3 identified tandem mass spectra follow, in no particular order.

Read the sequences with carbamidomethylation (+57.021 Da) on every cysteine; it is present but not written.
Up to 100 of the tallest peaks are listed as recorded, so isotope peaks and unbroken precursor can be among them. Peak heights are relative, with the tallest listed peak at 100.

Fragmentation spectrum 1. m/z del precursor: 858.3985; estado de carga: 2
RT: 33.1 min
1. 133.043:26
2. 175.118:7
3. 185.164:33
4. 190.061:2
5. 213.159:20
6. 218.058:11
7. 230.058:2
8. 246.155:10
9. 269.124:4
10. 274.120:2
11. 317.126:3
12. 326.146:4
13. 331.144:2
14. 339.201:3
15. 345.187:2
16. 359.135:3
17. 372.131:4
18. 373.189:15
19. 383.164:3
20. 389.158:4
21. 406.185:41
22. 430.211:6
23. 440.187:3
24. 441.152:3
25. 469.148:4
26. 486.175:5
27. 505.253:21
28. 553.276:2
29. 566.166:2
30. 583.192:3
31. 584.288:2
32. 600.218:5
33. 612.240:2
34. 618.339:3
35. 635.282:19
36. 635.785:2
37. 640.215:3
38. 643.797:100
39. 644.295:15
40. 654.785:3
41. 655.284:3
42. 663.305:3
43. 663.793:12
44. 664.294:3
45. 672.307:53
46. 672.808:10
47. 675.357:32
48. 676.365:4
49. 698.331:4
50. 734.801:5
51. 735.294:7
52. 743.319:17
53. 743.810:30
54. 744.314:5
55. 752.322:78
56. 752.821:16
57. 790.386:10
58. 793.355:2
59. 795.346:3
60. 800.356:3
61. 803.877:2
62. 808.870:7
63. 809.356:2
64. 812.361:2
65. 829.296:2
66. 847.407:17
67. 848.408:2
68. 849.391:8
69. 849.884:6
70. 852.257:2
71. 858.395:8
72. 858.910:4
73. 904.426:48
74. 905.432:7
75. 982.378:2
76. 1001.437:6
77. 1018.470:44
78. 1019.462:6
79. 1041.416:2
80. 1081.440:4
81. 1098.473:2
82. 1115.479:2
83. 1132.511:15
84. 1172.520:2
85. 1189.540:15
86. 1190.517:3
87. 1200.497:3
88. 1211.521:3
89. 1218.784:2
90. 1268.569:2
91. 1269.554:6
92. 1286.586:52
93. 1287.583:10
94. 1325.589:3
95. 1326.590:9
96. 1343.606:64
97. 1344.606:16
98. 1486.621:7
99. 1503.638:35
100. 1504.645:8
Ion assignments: Imm-C(cam) = 133.043, y1 = 175.118, a2 = 185.164, b2 = 213.159, int. CG = 218.058, y2 = 246.155, int. PGN = 269.124, int. IC = 274.120, int. GPGN = 326.146, int. ICG = 331.144, int. CGPG = 372.131, b3 = 373.189, int. PGNN = 383.164, y3-NH3 = 389.158, y3 = 406.185, b4 = 430.211, int. PGNNG = 440.187, y4 = 505.253, b6 = 584.288, y5 = 618.339, y13-NH3^2 = 635.282, y13-NH3^2+i = 635.785, y13^2 = 643.797, y13^2+i = 644.295, y14-H2O^2 = 663.305, y14-NH3^2 = 663.793, y14-NH3^2+i = 664.294, y14^2 = 672.307, y14^2+i = 672.808, y6 = 675.357, y6+i = 676.365, b7 = 698.331, y15-H2O^2 = 743.319, y15-NH3^2 = 743.810, y15-NH3^2+i = 744.314, y15^2 = 752.322, y15^2+i = 752.821, y7 = 790.386, b8-NH3 = 795.346, y16-NH3^2 = 800.356, y16^2 = 808.870, y8 = 847.407, y8+i = 848.408, parent-H2O^2 = 849.391, parent^2 = 858.395, y9 = 904.426, y9+i = 905.432, y10-NH3 = 1001.437, y10 = 1018.470, b12-NH3 = 1081.440, y11-NH3 = 1115.479, y11 = 1132.511, y12 = 1189.540, y13-H2O = 1268.569, y13-NH3 = 1269.554, y13 = 1286.586, y13+i = 1287.583, y14-H2O = 1325.589, y14-NH3 = 1326.590, y14 = 1343.606, y14+i = 1344.606, y15-NH3 = 1486.621, y15 = 1503.638, y15+i = 1504.645
Best candidate: VICGPGNNGGDGLVCAR - 99%

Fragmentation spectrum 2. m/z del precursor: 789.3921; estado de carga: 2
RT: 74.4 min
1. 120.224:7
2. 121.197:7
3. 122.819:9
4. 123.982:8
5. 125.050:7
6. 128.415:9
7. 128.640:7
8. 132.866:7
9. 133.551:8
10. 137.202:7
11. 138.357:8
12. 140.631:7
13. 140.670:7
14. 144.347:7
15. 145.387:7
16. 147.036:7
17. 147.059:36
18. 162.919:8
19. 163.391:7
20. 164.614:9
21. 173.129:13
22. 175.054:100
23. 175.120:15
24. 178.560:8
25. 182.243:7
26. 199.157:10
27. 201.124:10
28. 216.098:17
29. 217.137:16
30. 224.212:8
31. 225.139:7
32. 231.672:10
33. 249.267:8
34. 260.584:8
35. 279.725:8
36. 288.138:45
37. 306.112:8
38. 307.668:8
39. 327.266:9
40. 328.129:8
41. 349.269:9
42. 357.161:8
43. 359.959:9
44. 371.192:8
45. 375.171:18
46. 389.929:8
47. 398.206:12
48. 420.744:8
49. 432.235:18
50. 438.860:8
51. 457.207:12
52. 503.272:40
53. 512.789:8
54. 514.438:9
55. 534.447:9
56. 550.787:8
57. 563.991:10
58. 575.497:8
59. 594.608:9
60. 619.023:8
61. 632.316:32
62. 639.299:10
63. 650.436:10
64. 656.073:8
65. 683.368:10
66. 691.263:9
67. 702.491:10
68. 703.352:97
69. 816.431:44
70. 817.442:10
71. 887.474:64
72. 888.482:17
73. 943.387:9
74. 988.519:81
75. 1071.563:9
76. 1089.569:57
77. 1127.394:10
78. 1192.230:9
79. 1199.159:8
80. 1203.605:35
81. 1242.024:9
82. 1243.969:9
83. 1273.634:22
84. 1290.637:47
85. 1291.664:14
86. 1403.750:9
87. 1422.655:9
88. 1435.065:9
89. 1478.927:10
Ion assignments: a1 = 147.059, int. LS-CO = 173.129, b1 = 175.054, y1 = 175.120, int. LS = 201.124, int. NT = 216.098, b2 = 288.138, b3-H2O = 357.161, b3 = 375.171, y3 = 432.235, y4 = 503.272, y5 = 632.316, y6 = 703.352, y7 = 816.431, y7+i = 817.442, y8 = 887.474, y8+i = 888.482, y9 = 988.519, y10-H2O = 1071.563, y10 = 1089.569, y11 = 1203.605, y12 = 1290.637
Best candidate: (carb)-MLSNTTAIAEAWAR - 99%

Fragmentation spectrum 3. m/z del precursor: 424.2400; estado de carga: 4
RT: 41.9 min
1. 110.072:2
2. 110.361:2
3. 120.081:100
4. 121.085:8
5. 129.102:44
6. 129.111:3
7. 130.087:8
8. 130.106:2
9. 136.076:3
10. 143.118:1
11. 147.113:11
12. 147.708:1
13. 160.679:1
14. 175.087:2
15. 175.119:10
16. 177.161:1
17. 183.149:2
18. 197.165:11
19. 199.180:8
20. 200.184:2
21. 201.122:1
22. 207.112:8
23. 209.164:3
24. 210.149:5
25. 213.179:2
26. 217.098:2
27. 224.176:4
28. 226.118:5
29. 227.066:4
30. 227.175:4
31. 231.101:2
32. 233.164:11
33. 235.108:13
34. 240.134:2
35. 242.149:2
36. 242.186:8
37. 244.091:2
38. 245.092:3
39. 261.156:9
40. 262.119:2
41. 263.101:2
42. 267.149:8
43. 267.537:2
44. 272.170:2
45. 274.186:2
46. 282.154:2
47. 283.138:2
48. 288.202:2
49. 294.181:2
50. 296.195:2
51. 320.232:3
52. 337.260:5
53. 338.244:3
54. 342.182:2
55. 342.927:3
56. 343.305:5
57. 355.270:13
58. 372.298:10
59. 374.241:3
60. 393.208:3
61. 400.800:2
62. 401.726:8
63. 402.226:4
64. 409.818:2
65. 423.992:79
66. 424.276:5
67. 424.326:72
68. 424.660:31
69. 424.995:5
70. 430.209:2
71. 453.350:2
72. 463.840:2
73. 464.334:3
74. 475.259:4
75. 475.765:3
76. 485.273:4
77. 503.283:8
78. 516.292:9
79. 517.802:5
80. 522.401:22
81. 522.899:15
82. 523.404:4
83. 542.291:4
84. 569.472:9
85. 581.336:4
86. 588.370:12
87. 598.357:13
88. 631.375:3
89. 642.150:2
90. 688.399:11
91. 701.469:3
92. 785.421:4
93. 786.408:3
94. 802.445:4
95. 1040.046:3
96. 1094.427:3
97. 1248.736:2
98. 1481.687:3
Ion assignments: Imm-F = 120.081, Imm-F+i = 121.085, y1-H2O = 129.102, y1-NH3 = 130.087, y1-H2O+i = 130.106, y1 = 147.113, int. LL-CO = 199.180, int. LL-CO+i = 200.184, b2-H2O = 224.176, int. LL = 227.175, b4-H2O^2 = 233.164, int. DF-CO = 235.108, int. LQ = 242.149, b2 = 242.186, int. QD = 244.091, y2 = 261.156, int. FN = 262.119, int. DF = 263.101, b3-H2O = 337.260, b3-NH3 = 338.244, b3 = 355.270, y3 = 374.241, y7-NH3^2 = 393.208, y7^2 = 401.726, y7^2+i = 402.226, y8^2 = 475.259, y4-H2O = 485.273, y4 = 503.283, b5-NH3 = 581.336, b5 = 598.357, y5 = 631.375, y6 = 688.399, y7-NH3 = 785.421, y7 = 802.445
Best candidate: KLLQDFFNGKELNK - 90%

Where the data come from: Species: Homo sapiens. Precursor fragmentation: HCD.